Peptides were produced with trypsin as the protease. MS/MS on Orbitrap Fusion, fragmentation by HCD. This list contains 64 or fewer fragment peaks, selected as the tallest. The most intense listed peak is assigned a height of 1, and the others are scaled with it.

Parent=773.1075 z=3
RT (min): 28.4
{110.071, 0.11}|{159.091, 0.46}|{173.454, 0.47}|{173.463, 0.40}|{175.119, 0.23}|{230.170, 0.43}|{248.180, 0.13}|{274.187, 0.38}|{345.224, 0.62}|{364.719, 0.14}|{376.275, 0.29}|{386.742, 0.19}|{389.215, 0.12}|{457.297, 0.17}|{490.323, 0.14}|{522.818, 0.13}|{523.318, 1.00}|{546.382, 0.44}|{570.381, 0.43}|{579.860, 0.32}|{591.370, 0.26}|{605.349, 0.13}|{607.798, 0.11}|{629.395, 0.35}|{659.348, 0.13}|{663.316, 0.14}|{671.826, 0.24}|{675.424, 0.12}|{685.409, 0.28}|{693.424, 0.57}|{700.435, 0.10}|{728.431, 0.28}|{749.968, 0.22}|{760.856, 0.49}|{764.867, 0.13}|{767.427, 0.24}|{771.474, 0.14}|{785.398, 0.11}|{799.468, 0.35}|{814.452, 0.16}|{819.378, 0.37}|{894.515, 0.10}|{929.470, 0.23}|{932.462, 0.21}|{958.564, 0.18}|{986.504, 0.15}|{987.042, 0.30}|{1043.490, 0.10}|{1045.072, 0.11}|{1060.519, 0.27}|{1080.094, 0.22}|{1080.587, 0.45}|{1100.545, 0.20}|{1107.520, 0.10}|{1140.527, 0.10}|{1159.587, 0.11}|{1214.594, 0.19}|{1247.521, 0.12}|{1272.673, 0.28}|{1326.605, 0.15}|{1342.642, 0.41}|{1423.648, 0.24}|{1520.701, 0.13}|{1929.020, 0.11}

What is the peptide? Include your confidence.
  [+229.1629]-LTK[+229.1629]EDLVQIC[+57.0215]GAADGIR | near certain

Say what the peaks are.
175.119 (y1); 230.170 (intact tag); 345.224 (y3); 523.318 (b5++); 579.860 (b6++); 629.395 (b7++); 659.348 (y7); 693.424 (b8++); 749.968 (b9++); 767.427 (prec-NH3+++); 819.378 (y8); 932.462 (y9); 987.042 (b14++); 1043.490 (y10-NH3); 1060.519 (y10); 1159.587 (y11); 1272.673 (y12)

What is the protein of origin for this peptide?
Upstream-binding protein 1 (UBP1, Q9NZI7), residues 400 to 416.

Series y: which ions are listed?
y1, y3, y7, y8, y9, y10, y11 and y12.

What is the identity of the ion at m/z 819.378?
m/z 819.378: y8, the last 8 residues (CGAADGIR), charge 1+.

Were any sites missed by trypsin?
After K3; 1 in total.